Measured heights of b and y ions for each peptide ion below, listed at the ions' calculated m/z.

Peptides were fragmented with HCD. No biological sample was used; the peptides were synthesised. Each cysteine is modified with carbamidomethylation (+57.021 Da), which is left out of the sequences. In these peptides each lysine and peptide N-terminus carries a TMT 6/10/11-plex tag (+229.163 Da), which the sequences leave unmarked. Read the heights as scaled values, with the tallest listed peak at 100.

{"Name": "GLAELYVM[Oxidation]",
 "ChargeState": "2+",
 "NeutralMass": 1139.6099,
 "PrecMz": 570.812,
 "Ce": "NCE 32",
 "ions": [[166.053,56,"y1"],[265.122,33,"y2"],[287.192,1,"b1"],[400.276,4,"b2"],[428.185,2,"y3"],[471.313,6,"b3"],[600.355,52,"b4"],[713.440,100,"b5"],[876.503,96,"b6"],[975.571,23,"b7"]]}

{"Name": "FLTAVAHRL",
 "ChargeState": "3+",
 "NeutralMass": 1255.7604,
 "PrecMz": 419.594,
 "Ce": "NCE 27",
 "ions": [[213.135,10,"y3++"],[248.653,18,"y4++"],[288.203,5,"y2"],[298.187,16,"y5++"],[333.706,6,"y6++"],[377.239,16,"b1"],[384.230,3,"y7++"],[425.262,38,"y3"],[490.323,26,"b2"],[496.299,100,"y4"],[591.370,34,"b3"],[595.367,32,"y5"],[662.407,74,"b4"],[666.405,17,"y6"],[761.476,11,"b5"],[767.452,2,"y7"],[832.513,2,"b6"]]}

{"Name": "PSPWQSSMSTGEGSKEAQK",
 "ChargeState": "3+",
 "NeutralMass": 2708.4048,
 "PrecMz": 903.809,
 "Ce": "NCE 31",
 "ions": [[376.276,40,"y1"],[414.255,60,"b2"],[575.371,40,"y3"],[603.366,60,"y7++"],[696.398,20,"y9++"],[790.438,40,"y11++"],[825.446,20,"b5"],[899.474,20,"y13++"],[912.478,20,"b6"],[942.990,40,"y14++"],[1003.506,20,"b15++"],[1007.020,20,"y15++"],[1100.059,20,"y16++"],[1148.586,100,"y17++"],[1167.575,20,"b18++"]]}